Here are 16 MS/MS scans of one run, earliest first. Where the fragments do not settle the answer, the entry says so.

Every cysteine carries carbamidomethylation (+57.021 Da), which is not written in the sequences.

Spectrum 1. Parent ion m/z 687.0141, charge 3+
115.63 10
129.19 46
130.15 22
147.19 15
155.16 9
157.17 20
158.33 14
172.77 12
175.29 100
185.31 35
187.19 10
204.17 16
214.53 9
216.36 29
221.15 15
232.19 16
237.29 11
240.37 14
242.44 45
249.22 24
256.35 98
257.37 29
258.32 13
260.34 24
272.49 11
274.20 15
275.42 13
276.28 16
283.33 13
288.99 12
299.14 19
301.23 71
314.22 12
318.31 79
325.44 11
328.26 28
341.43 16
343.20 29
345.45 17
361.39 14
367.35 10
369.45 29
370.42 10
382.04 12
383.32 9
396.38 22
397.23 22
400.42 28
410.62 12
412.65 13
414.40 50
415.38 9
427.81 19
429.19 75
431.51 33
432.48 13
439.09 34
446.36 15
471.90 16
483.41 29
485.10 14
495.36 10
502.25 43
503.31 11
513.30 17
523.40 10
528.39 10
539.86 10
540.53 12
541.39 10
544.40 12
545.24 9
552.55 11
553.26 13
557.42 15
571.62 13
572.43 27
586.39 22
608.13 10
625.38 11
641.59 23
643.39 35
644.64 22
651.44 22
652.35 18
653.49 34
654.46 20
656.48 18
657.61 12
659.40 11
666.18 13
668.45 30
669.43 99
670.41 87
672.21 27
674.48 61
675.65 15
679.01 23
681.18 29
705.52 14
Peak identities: nothing assigned
Interpretation: none found

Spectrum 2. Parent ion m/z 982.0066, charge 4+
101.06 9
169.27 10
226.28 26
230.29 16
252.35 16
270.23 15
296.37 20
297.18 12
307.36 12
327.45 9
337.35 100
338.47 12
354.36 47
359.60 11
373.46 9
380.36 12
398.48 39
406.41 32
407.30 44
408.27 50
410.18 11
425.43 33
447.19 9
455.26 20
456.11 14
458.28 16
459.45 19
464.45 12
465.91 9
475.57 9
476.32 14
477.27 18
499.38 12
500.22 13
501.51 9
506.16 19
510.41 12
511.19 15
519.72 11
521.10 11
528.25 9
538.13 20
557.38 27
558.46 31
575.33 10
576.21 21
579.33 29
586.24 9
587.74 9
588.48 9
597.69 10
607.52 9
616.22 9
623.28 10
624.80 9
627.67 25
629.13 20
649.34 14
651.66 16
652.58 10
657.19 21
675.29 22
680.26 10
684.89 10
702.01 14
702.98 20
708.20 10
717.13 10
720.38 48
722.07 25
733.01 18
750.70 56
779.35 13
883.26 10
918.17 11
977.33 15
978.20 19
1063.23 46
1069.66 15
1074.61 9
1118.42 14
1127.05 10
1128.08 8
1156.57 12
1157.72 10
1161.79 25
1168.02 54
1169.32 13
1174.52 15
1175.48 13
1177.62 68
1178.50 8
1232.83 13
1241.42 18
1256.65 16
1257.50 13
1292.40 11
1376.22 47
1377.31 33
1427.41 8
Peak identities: 373.46 [y3], 510.41 [y4], 1063.23 [y19(2+)], 1177.62 [y21(2+)], 1292.40 [y23(2+)], 1376.22 [y25(2+)], 918.17 [y25(3+)], 1168.02 [y32(3+)], 226.28 [b2], 354.36 [b3], 425.43 [b4], 720.38 [b7], 337.35 [b3-NH3], 407.30 [b4-H2O], 408.27 [b4-NH3]
Interpretation: QPQAPPTPQQTPATQTQGLPTQAQATPQHQQ[Deamidated]QHLLK
Estimated probability: 20%
Competing matches: QPQAPPTPQQTPATQTQGLPTQAQATPQ[Deamidated]HQQQHLLK - 20%; QPQAPPTPQQTPATQTQGLPTQAQ[Deamidated]ATPQHQQQHLLK - 15%; QPQAPPTPQQTPATQTQGLPTQAQATPQHQ[Deamidated]QQHLLK - 15%

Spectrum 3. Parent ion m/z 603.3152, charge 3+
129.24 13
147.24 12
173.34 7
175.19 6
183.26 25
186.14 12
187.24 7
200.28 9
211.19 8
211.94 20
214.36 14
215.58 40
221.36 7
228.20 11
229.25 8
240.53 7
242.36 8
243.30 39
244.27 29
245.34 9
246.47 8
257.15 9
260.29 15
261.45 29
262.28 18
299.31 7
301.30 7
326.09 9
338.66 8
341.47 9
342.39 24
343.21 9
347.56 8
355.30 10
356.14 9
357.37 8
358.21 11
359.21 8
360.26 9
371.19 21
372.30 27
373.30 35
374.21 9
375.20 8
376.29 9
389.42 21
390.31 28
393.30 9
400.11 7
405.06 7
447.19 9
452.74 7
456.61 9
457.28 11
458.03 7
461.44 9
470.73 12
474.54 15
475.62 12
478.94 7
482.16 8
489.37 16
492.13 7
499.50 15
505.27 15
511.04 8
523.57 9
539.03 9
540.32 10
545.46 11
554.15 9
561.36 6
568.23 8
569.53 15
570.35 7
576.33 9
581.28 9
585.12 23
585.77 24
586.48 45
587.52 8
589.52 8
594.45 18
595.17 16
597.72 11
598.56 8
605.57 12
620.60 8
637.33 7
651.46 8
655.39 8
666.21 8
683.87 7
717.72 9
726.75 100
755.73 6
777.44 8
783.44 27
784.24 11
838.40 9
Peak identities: 147.24 [y1], 260.29 [y2], 373.30 [y3], 581.28 [y5], 726.75 [y13(2+)], 783.44 [y14(2+)], 243.30 [b2], 568.23 [b5], 655.39 [b6], 637.33 [b6-H2O], 374.21 [y3 13C]
Interpretation: IENPNSLQDQ[Deamidated]SHALLK
Estimated probability: 45%
Competing matches: IENPNSLQDQSHALLK at M+1 - 20%; IENPNSLQ[Deamidated]DQSHALLK - 20%
Protein match: Ankyrin-2 (Ank2, Q8C8R3)

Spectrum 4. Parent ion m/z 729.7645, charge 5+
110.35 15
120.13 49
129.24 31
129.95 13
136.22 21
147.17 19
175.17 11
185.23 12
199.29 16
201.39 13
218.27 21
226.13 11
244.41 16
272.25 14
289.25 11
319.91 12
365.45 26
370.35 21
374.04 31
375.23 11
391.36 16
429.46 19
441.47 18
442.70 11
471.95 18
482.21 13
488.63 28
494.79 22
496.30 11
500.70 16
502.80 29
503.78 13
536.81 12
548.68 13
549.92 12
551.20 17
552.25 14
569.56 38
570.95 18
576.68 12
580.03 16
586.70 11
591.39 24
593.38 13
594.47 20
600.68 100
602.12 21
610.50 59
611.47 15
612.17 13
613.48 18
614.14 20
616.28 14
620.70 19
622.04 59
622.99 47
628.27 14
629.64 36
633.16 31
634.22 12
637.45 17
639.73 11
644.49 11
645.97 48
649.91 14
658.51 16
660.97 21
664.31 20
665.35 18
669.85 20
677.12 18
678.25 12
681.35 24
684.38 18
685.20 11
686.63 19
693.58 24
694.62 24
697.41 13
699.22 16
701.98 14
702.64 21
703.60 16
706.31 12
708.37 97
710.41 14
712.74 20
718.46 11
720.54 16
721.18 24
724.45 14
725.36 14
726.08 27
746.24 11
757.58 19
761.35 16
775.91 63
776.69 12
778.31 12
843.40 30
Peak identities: 175.17 [y1], 272.25 [y2], 610.50 [y6], 681.35 [y7], 629.64 [y13(2+)], 645.97 [y19(3+)], 775.91 [y23(3+)], 370.35 [b3], 441.47 [b4], 569.56 [b5], 843.40 [y17(2+) or y25(3+)], 120.13 [immonium F], 136.22 [immonium Y], 611.47 [y6 13C]
Interpretation: KLQAQCQFLSDGYVAHLGQLEAGSHSHAPSGPPR at M+1
Estimated probability: 85%
Mods: only the fixed ones | Monoisotopic mass: 3642.7750 Da | Explained intensity: 21% | Protein match: Membrane-associated phosphatidylinositol transfer protein 1 (Pitpnm1, O35954)

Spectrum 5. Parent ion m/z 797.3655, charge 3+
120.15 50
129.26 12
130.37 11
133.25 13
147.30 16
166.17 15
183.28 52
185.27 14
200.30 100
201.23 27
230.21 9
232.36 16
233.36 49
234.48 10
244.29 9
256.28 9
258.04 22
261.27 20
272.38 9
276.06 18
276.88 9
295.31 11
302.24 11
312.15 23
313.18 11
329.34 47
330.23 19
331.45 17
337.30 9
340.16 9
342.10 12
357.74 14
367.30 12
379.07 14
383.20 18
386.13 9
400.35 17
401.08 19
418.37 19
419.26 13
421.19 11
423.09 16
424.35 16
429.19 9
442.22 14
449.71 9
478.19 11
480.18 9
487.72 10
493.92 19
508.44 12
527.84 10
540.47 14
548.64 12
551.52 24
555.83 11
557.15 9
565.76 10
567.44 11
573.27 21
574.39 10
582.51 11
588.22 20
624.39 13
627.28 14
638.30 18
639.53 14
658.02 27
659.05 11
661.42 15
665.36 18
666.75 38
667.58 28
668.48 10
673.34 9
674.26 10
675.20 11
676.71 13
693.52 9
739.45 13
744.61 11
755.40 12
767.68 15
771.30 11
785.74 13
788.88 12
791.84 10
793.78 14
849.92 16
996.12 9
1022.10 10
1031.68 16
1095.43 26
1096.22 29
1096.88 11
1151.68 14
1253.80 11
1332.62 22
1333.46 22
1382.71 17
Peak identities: 147.30 [y1], 551.52 [y4], 666.75 [y5], 1253.80 [y10], 1382.71 [y11], 996.12 [y17(2+)], 1031.68 [y18(2+)], 1096.22 [y19(2+)], 200.30 [b2], 329.34 [b3], 400.35 [b4], 129.26 [y1-H2O], 183.28 [b2-NH3], 120.15 [immonium F]
Interpretation: AQEATTGMAFEETIDEN[Deamidated]KFEK
Estimated probability: 50%
Competing matches: AQEATTGMAFEETIDENKFEK at M+1 - 5%

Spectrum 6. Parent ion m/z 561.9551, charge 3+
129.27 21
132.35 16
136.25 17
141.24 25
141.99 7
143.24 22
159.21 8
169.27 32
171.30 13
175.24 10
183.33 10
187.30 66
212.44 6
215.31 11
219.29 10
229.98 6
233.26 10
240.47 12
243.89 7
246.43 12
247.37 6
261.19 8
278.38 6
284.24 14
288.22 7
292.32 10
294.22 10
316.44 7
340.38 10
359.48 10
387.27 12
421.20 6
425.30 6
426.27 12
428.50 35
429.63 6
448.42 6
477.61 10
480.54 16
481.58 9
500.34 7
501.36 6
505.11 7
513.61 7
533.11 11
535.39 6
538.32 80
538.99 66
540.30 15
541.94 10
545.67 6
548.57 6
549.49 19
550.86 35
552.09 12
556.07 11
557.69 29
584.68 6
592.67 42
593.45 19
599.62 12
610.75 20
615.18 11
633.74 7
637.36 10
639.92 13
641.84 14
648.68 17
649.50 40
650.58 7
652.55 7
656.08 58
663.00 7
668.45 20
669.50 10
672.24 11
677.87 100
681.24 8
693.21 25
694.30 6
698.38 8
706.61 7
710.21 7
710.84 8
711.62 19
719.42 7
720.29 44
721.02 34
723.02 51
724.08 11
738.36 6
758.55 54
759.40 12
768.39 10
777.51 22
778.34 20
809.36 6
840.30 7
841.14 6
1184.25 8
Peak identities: 175.24 [y1], 288.22 [y2], 425.30 [y3], 540.30 [y4], 768.39 [y6], 549.49 [y9(2+)], 592.67 [y10(2+)], 649.50 [y11(2+)], 723.02 [y12(2+)], 758.55 [y13(2+)], 538.32 [y14(3+)], 169.27 [b2], 387.27 [b4], 500.34 [b5], 141.24 [a2], 556.07 [prec-H2O(3+)]
Interpretation: APAFLSAEEVQ[Deamidated]DHLR
Estimated probability: 60%
Competing matches: APAFLSAEEVQDHLR at M+1 - 25%

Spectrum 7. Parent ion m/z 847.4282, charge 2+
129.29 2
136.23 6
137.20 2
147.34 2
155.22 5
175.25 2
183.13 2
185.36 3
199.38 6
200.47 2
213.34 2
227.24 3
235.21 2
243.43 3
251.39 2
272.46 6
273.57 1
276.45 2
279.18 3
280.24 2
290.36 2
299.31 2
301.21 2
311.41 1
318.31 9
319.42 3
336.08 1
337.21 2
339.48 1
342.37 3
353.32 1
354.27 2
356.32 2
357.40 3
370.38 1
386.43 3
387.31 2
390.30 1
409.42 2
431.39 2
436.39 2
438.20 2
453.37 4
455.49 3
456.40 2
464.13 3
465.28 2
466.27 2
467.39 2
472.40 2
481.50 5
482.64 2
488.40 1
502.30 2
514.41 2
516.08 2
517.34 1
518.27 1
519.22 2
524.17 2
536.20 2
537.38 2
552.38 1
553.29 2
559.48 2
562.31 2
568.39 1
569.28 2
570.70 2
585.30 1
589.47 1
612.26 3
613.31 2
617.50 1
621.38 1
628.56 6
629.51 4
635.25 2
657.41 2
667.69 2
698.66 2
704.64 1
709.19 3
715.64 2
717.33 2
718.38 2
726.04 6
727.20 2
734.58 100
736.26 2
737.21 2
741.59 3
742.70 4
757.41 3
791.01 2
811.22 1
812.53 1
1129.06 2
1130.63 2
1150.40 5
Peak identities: 272.46 [y2], 386.43 [y3], 514.41 [y4], 628.56 [y5], 741.59 [y6], 734.58 [y12(2+)], 227.24 [b2], 199.38 [a2], 136.23 [immonium Y]
Interpretation: LLPGYYMN[Deamidated]LNQNPR
Estimated probability: 50%
Competing matches: LLPGYYMNLN[Deamidated]QNPR - 20%; LLPGYYMNLNQN[Deamidated]PR - 10%; LLPGYYMNLNQ[Deamidated]NPR - 5%

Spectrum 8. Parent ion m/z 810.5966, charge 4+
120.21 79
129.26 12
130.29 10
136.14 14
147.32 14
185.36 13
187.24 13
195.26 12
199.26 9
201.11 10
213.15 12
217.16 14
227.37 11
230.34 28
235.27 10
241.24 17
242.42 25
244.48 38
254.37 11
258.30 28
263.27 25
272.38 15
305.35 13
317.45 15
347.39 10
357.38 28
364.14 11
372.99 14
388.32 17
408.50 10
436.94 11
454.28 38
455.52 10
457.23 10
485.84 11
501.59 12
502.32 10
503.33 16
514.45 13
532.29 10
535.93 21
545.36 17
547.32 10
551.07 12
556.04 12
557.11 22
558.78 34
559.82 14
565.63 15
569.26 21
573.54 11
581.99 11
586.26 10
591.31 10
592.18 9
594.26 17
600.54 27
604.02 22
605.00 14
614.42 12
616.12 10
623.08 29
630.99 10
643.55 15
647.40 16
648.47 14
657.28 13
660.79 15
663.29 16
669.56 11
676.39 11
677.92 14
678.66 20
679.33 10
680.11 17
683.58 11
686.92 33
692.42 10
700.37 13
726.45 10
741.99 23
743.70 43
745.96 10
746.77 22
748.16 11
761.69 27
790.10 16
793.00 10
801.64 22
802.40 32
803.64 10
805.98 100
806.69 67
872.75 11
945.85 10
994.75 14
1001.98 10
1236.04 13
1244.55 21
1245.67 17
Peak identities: 147.32 [y1], 454.28 [y4], 569.26 [y5], 700.37 [y6], 1244.55 [y11], 686.92 [y12(2+)], 743.70 [y13(2+)], 805.98 [prec-H2O(4+)], 120.21 [immonium F], 136.14 [immonium Y], 1245.67 [y11 13C]
Interpretation: QEFDTMEDHAGDYTLLQDQEGDMDHGLK at M+1
Estimated probability: 80%

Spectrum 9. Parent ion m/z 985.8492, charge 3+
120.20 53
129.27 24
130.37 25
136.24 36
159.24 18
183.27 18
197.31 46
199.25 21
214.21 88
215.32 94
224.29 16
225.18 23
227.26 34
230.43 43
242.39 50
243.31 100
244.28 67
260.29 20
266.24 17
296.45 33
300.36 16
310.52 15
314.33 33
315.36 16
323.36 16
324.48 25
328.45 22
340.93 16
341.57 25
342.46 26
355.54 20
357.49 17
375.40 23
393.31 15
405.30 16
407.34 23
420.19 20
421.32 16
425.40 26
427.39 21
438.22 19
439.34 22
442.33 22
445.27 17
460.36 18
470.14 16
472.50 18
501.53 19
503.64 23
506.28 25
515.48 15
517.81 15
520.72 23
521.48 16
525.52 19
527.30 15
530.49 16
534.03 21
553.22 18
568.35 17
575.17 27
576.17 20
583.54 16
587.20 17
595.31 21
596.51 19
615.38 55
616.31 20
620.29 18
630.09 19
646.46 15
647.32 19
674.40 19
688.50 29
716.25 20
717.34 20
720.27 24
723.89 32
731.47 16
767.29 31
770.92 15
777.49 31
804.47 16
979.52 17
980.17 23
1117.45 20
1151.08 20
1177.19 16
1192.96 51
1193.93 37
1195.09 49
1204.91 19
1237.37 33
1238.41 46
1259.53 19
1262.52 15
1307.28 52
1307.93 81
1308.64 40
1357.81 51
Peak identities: 357.49 [y3], 723.89 [y6], 1259.53 [y23(2+)], 1307.93 [y24(2+)], 243.31 [b2], 342.46 [b3], 439.34 [b4], 568.35 [b5], 1117.45 [b21(2+)], 129.27 [y1-H2O], 225.18 [b2-H2O], 215.32 [a2], 314.33 [a3], 1195.09 [y22(2+) or b22(2+)], 980.17 [prec-H2O(3+)], 136.24 [immonium Y]
Interpretation: EIVPESGYSASIDEIN[Deamidated]EADLVRPLLPK
Estimated probability: 45%
Competing matches: EIVPESGYSASIDEINEADLVRPLLPK at M+1 - 30%

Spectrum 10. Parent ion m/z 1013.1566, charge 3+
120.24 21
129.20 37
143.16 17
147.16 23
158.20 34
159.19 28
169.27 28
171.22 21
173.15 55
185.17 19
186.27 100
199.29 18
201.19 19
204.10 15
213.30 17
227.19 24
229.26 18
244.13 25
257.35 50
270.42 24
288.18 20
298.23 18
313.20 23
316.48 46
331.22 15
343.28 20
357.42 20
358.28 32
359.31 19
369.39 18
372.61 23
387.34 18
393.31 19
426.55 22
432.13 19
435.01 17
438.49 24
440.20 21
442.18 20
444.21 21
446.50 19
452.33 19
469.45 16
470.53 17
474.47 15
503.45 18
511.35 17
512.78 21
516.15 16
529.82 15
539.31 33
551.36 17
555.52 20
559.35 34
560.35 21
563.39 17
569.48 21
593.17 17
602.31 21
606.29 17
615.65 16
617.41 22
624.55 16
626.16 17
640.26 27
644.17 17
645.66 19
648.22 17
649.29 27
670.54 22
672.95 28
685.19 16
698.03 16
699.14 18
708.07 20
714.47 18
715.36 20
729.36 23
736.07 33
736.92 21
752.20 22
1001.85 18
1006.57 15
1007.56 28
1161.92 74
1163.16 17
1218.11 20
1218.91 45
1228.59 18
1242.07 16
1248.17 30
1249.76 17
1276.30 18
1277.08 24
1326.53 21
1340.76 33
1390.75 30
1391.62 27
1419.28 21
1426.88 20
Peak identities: nothing assigned
Interpretation: no confident match

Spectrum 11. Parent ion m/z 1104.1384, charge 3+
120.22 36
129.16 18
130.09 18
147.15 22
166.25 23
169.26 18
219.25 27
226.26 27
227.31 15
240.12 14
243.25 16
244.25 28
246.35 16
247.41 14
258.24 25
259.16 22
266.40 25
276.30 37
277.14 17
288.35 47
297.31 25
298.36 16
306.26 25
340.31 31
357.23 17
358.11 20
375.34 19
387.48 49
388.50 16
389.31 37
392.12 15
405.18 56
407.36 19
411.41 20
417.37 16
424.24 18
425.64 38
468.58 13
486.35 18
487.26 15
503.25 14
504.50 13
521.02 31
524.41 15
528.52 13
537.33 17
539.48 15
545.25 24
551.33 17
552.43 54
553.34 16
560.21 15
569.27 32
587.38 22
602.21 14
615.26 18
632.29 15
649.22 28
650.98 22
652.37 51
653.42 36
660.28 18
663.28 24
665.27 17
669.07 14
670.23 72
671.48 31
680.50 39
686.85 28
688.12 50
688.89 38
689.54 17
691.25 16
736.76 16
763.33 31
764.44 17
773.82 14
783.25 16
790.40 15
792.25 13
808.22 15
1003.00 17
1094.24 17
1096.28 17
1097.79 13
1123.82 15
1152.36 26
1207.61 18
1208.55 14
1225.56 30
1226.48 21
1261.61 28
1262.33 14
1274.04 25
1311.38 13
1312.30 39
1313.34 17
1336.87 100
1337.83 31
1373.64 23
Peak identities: 147.15 [y1], 276.30 [y2], 405.18 [y3], 552.43 [y4], 680.50 [y5], 1225.56 [y9], 243.25 [b2], 358.11 [b3], 486.35 [b4], 587.38 [b5], 1207.61 [b10], 1336.87 [b11], 258.24 [y2-H2O], 340.31 [b3-H2O], 120.22 [immonium F], 553.34 [y4 13C], 1208.55 [b10 13C], 1226.48 [y9 13C], 1337.83 [b11 13C]
Interpretation: ELDQTTPQYMENMEQVFEQCQQFEEK at M+1
Estimated probability: 50%
Competing matches: ELDQTTPQYMENMEQVFEQ[Deamidated]CQQFEEK - 15%; ELDQTTPQYMEN[Deamidated]MEQVFEQCQQFEEK - 5%; ELDQTTPQYMENMEQ[Deamidated]VFEQCQQFEEK - 5%

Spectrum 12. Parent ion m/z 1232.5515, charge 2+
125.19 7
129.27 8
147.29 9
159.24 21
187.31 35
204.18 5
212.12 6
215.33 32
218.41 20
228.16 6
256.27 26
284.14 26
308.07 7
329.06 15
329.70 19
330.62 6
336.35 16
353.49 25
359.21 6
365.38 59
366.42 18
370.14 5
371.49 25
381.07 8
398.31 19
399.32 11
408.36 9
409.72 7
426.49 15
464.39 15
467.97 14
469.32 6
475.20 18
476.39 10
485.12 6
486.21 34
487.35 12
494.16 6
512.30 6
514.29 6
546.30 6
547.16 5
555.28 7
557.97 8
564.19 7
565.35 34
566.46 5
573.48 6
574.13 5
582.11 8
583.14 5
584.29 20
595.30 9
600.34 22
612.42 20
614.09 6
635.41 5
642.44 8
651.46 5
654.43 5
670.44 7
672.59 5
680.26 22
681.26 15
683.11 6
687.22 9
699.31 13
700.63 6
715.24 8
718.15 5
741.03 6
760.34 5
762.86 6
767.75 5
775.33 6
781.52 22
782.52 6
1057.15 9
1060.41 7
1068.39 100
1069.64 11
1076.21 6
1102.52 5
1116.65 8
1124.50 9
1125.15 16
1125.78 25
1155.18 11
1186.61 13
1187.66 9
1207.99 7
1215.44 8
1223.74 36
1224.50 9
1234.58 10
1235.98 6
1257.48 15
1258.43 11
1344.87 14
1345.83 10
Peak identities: 147.29 [y1], 218.41 [y2], 365.38 [y3], 464.39 [y4], 565.35 [y5], 680.26 [y6], 781.52 [y7], 1186.61 [y10], 1257.48 [y11], 1344.87 [y12], 1068.39 [y19(2+)], 1125.15 [y20(2+)], 215.33 [b2], 329.06 [b3], 426.49 [b4], 612.42 [b5], 699.31 [b6], 129.27 [y1-H2O], 408.36 [b4-H2O], 595.30 [b5-NH3], 1102.52 [b10-NH3], 187.31 [a2], 398.31 [a4], 584.29 [a5], 159.24 [immonium W], 366.42 [y3 13C], 566.46 [y5 13C], 782.52 [y7 13C], 1187.66 [y10 13C], 1258.43 [y11 13C], 1345.83 [y12 13C]
Interpretation: TINPWSDSSMSAEEFTDTVFAK at M+1
Estimated probability: 65%

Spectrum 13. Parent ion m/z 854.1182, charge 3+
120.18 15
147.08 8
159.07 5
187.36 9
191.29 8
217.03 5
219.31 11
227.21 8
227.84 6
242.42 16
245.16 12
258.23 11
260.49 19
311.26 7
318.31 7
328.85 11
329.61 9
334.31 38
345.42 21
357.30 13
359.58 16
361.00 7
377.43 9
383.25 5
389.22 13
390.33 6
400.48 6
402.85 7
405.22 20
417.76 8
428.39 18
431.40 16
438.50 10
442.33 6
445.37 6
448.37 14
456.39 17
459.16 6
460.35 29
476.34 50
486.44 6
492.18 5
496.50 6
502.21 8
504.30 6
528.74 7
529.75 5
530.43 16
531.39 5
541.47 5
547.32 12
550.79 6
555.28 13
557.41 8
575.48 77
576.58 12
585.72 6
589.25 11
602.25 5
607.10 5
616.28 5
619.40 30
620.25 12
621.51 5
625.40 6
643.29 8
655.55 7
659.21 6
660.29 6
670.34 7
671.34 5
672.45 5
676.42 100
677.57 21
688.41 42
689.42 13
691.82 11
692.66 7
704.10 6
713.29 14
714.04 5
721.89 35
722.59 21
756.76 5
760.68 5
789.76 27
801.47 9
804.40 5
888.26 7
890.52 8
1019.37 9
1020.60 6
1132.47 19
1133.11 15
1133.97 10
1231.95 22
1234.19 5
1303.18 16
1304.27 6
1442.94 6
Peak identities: nothing assigned
Interpretation: no peptide assigned

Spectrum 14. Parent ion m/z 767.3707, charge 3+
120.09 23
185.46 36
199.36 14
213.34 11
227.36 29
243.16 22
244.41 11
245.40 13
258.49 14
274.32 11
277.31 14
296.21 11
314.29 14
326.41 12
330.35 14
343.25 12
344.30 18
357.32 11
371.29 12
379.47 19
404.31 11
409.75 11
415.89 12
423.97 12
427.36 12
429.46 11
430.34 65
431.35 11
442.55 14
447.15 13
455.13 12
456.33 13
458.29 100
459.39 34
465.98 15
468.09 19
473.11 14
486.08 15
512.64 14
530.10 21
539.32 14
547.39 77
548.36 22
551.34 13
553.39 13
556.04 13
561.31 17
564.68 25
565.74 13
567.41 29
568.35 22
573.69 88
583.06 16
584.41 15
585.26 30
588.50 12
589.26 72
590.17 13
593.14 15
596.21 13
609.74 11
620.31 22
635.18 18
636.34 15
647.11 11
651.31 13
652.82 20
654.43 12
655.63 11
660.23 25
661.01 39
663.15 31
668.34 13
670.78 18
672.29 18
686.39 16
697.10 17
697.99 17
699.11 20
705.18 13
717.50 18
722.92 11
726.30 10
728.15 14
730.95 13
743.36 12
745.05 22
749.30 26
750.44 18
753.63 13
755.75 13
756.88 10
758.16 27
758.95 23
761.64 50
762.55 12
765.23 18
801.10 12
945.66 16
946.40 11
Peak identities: nothing assigned
Interpretation: no reliable match

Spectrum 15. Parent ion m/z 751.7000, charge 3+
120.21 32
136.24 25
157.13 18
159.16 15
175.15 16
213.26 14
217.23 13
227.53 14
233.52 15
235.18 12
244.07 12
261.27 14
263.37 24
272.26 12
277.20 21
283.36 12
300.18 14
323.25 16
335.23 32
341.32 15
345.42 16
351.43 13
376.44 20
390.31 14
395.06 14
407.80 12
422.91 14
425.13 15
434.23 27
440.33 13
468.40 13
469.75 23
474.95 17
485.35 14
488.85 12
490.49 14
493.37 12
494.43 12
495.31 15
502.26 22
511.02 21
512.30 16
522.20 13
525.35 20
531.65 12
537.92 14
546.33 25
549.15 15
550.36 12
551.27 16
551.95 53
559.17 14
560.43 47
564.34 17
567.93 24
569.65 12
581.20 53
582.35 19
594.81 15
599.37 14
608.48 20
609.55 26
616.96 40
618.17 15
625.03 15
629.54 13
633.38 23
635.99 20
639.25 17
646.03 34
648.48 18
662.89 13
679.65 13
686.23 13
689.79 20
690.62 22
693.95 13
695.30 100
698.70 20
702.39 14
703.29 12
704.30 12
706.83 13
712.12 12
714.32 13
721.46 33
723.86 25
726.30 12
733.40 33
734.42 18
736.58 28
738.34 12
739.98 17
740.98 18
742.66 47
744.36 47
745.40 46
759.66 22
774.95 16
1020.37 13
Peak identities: 175.15 [y1], 335.23 [y2], 434.23 [y3], 581.20 [y4], 744.36 [y5], 244.07 [b3], 721.46 [b7], 560.43 [b11(2+)], 690.62 [b13(2+)], 511.02 [b10(2+) or y7(2+)], 616.96 [y9(2+) or b12(2+)], 1020.37 [y7 or b10], 120.21 [immonium F], 136.24 [immonium Y], 582.35 [y4 13C]
Interpretation: GDALHNLPDSVLFEYFVCR at M+1
Estimated probability: 99%
Mods: only the fixed ones | Monoisotopic mass: 2251.0732 Da | Explained intensity: 22% | Protein match: Leucine-rich repeat and immunoglobulin-like domain-containing nogo receptor-interacting protein 3 (Lingo3, Q6GQU6)

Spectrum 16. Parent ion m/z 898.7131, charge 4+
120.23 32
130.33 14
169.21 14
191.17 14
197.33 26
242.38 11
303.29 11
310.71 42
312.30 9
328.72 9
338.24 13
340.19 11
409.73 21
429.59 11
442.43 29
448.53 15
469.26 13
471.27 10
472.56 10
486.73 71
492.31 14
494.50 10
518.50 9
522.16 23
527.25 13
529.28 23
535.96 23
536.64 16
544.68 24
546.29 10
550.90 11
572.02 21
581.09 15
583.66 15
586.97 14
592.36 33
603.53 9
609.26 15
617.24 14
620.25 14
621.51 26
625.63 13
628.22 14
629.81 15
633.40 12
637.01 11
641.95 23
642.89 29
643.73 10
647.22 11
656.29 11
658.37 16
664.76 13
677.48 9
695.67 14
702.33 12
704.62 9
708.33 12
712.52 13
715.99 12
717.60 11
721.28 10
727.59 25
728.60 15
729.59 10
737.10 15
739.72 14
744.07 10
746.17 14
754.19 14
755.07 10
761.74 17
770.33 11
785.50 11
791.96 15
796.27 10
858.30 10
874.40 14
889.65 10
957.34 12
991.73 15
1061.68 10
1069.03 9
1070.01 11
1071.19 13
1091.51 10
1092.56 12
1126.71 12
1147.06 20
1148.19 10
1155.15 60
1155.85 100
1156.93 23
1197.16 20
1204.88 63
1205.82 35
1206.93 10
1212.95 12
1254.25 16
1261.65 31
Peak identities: 442.43 [y4], 529.28 [y5], 1126.71 [y21(2+)], 1155.15 [y22(2+)], 1204.88 [y23(2+)], 242.38 [b2], 727.59 [b7], 592.36 [b11(2+)], 312.30 [b3-NH3], 874.40 [b8 or y25(3+)], 120.23 [immonium F], 728.60 [b7 13C]
Interpretation: QLSPTEAFPVLVGDMDNSGSLNAQVIHQLSPGLR at M+1
Estimated probability: 70%
Competing matches: QLSPTEAFPVLVGDMDNSGSLN[Deamidated]AQVIHQLSPGLR - 10%; QLSPTEAFPVLVGDMDNSGSLNAQ[Deamidated]VIHQLSPGLR - 5%
Protein match: Mitochondrial import receptor subunit TOM40 homolog (Tomm40, Q9QYA2)

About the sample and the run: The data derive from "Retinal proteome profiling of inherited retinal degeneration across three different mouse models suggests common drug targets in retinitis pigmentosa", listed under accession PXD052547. The specimen is from Mus musculus. Recorded for this sample: material: retina; genotype: RhoP23H/WT heterozygous; health: retinitis pigmentosa model (autosomal dominant). Proteins were subjected to digestion with trypsin. MS/MS on Orbitrap Fusion Lumos, fragmentation by HCD. The fragment scans are low resolution (about ±0.5 m/z).